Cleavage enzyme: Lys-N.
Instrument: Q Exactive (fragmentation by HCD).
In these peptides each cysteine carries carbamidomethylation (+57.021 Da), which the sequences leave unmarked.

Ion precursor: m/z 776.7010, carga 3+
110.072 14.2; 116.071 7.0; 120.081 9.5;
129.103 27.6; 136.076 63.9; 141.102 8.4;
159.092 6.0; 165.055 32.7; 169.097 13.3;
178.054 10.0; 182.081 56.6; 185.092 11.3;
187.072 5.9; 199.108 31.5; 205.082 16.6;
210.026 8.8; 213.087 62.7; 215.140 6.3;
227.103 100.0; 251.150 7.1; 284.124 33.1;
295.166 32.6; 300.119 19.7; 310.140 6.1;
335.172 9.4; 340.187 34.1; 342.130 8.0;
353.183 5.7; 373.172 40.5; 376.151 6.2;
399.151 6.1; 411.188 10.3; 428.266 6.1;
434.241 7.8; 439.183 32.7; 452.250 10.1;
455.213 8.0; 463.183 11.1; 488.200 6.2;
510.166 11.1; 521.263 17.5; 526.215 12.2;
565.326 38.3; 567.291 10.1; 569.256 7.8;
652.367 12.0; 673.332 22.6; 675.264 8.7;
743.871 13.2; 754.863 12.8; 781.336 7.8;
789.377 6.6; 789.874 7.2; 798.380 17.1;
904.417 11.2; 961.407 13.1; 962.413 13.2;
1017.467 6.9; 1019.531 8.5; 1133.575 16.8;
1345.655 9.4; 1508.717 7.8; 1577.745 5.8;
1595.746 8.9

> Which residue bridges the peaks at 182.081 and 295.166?
For a gap of 113.085, the match is leucine or isoleucine (L/I), with residue mass 113.084.

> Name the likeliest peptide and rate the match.
* KWIHPEIDNPDYSPDPELY - 0.99

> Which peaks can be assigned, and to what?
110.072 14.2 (Imm-H); 116.071 7.0 (?); 120.081 9.5 (?);
129.103 27.6 (?); 136.076 63.9 (Imm-Y); 141.102 8.4 (?);
159.092 6.0 (Imm-W); 165.055 32.7 (?); 169.097 13.3 (?);
178.054 10.0 (?); 182.081 56.6 (y1); 185.092 11.3 (?);
187.072 5.9 (?); 199.108 31.5 (?); 205.082 16.6 (?);
210.026 8.8 (?); 213.087 62.7 (?); 215.140 6.3 (?);
227.103 100.0 (?); 251.150 7.1 (?); 284.124 33.1 (?);
295.166 32.6 (y2); 300.119 19.7 (internal SPD); 310.140 6.1 (internal PDP);
335.172 9.4 (?); 340.187 34.1 (internal PEI); 342.130 8.0 (internal DPE);
353.183 5.7 (?); 373.172 40.5 (?); 376.151 6.2 (internal PDY);
399.151 6.1 (?); 411.188 10.3 (?); 428.266 6.1 (b3);
434.241 7.8 (?); 439.183 32.7 (internal PDPE); 452.250 10.1 (?);
455.213 8.0 (internal PEID); 463.183 11.1 (internal PDYS); 488.200 6.2 (?);
510.166 11.1 (?); 521.263 17.5 (y4); 526.215 12.2 (?);
565.326 38.3 (b4); 567.291 10.1 (b9++); 569.256 7.8 (internal PEIDN);
652.367 12.0 (?); 673.332 22.6 (b11++); 675.264 8.7 (internal PDYSPD);
743.871 13.2 (?); 754.863 12.8 (b12++); 781.336 7.8 (?);
789.377 6.6 (b13-H2O++); 789.874 7.2 (b13-H2O++ isotope); 798.380 17.1 (b13++);
904.417 11.2 (b15++); 961.407 13.1 (?); 962.413 13.2 (?);
1017.467 6.9 (b17++); 1019.531 8.5 (b8); 1133.575 16.8 (b9);
1345.655 9.4 (b11); 1508.717 7.8 (b12); 1577.745 5.8 (b13-H2O);
1595.746 8.9 (b13)

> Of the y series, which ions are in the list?
y1, y2 and y4.

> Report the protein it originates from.
Calreticulin (BOX15_Mlig004264g3, A0A267FN87), residues 287 to 305; it is shared, with other genes numbering 4.

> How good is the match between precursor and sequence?
The mass error is +2.8 ppm, as the calculated m/z is 776.6988.